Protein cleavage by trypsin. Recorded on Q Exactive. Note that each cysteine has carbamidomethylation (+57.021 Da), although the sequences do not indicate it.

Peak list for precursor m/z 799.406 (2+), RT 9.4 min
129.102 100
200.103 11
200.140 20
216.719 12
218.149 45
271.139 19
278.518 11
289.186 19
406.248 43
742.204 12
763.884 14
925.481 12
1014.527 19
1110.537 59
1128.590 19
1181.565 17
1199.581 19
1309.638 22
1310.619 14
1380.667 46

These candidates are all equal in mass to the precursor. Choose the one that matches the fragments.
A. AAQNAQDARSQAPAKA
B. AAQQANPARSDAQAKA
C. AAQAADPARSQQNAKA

Answer: B
Matching the b and y ions to the spectrum gives 7 for A, 10 for B and 6 for C.

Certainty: 0.99
Peak labels: [(200.103, "internal-AQ"), (200.140, "y2-H2O"), (218.149, "y2"), (271.139, "b3"), (289.186, "y3"), (763.884, "y15++"), (1014.527, "y10"), (1110.537, "b11"), (1128.590, "y11"), (1181.565, "b12"), (1309.638, "b13"), (1310.619, "y13-NH3"), (1380.667, "b14")]